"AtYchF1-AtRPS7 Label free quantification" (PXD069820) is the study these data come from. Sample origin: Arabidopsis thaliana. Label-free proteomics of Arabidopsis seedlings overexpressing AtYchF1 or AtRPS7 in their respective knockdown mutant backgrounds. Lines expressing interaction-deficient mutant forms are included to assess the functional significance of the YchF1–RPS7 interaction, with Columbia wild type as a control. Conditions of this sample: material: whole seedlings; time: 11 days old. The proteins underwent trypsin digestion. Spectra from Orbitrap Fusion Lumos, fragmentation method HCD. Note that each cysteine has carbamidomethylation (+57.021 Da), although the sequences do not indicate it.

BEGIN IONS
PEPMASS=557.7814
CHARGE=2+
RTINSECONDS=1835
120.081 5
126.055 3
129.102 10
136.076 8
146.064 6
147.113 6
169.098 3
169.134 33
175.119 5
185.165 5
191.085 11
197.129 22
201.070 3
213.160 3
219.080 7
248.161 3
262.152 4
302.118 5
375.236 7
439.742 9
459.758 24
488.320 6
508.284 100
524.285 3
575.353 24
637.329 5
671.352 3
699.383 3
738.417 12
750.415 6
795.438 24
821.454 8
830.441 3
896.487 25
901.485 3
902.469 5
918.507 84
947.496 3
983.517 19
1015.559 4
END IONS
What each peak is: {"896.487": "y8+", "575.353": "y5+", "795.438": "y7+", "983.517": "y9+", "738.417": "y6+", "191.085": "a2+", "439.742": "y8-H2O++", "136.076": "imm Y", "219.080": "b2+", "375.236": "y3+", "488.320": "y4+", "302.118": "b3-H2O+", "175.119": "y1+", "262.152": "y2+", "201.070": "b2-H2O+"}
Best candidate: MSTGYSILSR, 99%
Modifications: none | Mass error: -0.5 ppm | Explained intensity: 33% | Bond coverage: 9 of 9 | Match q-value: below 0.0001 | Organism: Arabidopsis thaliana